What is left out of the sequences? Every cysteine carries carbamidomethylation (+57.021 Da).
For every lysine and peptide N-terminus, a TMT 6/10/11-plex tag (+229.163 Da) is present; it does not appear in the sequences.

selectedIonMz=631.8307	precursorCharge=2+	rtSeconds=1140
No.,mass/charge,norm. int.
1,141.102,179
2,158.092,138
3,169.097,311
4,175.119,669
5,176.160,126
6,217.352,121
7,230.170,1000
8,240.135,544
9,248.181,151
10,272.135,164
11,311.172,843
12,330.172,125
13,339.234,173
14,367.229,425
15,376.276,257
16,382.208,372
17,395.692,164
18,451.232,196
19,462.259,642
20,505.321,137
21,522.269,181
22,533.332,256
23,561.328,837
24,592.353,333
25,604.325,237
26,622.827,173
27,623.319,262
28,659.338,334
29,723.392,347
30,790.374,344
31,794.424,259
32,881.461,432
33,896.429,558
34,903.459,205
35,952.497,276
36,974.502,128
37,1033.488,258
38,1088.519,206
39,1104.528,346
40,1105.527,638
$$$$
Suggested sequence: HYEMLANR
Assignment confidence: very strong
Mass error: +2.2 ppm
Bond coverage: 6 of 7
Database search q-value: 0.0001
Neutral mass: 1261.647 Da
Order not fixed by the main ion series: Y2-E3
Interpreted peaks: y1-17 158.092 | y1 175.119 | tag ion 230.170 | y2-17 272.135 | a1 339.234 | b1 367.229 | b4^2 395.692 | y5 604.325 | precursor-18^2 622.827 | precursor-17^2 623.319 | b3 659.338 | b4 790.374 | y7 896.429 | b5 903.459 | b6 974.502

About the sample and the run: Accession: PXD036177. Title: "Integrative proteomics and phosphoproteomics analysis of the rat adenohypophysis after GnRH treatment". Sample source (organism): Rattus norvegicus. Experimental condition: material: adenohypophysis; multiplexed conditions: negative control and GnRH (gonadorelin) treated. Enzymatic digestion was performed using trypsin. Peptides were fragmented with HCD and the spectra were recorded on Q Exactive HF.